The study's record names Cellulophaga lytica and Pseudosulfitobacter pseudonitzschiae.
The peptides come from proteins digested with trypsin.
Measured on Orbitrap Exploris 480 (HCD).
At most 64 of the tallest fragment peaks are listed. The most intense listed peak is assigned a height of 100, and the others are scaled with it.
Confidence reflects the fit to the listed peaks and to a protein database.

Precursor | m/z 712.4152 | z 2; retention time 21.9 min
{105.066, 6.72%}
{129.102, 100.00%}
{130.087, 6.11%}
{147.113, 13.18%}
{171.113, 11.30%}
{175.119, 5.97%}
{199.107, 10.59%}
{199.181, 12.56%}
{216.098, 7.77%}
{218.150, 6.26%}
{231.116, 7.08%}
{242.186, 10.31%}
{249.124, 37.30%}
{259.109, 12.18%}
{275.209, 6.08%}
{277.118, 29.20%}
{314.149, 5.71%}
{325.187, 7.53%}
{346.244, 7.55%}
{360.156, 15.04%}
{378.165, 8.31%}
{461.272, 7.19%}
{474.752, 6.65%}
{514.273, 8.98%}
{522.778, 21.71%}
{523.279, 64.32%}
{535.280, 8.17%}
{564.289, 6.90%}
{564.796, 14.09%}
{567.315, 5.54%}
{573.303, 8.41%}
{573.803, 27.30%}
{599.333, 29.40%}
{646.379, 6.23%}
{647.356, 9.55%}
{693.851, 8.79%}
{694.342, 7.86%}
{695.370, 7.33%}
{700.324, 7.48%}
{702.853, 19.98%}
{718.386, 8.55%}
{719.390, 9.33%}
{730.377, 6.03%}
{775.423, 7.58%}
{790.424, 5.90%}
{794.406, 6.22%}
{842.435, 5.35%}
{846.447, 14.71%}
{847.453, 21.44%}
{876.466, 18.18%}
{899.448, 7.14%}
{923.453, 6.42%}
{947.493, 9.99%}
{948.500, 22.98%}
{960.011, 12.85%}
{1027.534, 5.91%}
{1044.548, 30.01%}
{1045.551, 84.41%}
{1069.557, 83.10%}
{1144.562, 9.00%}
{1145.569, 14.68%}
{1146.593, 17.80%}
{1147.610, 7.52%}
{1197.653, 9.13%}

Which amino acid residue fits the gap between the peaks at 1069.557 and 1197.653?
Gap: 128.096 | Match: lysine (K) | Residue mass: 128.095

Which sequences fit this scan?
LLKPLEYYKEK, probability 98%

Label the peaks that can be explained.
y1 +K 147.113
y4 +YKE 567.315
y5 +Y 730.377
y8 +PLE 1069.557
y8^2 535.280
y9 +K 1197.653
y9^2 599.333
y1-H2O 129.102
y1-NH3 130.087
y10-NH3^2 647.356
a2 199.181
Another precursor seems to contribute: EFTPTGAAWDKAK (2+), giving y2 218.150, b2 277.118, y3 346.244, b3 378.165, y4 461.272, y6 718.386, y8 846.447, y9 947.493, y10 1044.548